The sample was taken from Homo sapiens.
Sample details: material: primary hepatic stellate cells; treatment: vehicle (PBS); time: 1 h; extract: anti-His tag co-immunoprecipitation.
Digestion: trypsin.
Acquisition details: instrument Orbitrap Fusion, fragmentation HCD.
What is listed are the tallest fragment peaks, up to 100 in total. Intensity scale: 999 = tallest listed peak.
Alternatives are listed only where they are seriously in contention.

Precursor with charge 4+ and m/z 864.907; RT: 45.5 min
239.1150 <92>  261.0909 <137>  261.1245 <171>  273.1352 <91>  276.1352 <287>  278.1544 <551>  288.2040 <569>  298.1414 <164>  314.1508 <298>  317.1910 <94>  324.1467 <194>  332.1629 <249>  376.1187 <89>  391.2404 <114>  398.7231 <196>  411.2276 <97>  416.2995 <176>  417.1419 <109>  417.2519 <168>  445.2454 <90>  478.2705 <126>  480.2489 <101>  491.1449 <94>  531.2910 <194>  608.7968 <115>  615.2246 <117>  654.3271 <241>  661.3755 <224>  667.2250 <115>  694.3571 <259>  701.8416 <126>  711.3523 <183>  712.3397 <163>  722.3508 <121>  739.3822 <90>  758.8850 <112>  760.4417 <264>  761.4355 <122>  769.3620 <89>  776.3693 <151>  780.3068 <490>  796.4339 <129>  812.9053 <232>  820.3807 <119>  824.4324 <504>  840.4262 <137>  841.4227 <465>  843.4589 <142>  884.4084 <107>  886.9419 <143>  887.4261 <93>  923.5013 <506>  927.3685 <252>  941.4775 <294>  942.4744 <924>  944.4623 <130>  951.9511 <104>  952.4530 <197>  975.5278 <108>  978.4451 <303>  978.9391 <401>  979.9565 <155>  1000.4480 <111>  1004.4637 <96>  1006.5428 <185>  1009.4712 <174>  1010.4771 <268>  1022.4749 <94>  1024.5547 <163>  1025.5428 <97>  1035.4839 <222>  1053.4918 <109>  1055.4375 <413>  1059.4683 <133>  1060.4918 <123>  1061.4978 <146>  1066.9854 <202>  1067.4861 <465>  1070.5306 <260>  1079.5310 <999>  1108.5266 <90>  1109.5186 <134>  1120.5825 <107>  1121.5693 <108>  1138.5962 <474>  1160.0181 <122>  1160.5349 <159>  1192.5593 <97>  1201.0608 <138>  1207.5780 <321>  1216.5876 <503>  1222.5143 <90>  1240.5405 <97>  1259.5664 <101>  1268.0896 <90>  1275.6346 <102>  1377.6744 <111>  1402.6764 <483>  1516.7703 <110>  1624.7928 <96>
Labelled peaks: no assignments
Best match: unidentified
Neutral mass: 3455.599 Da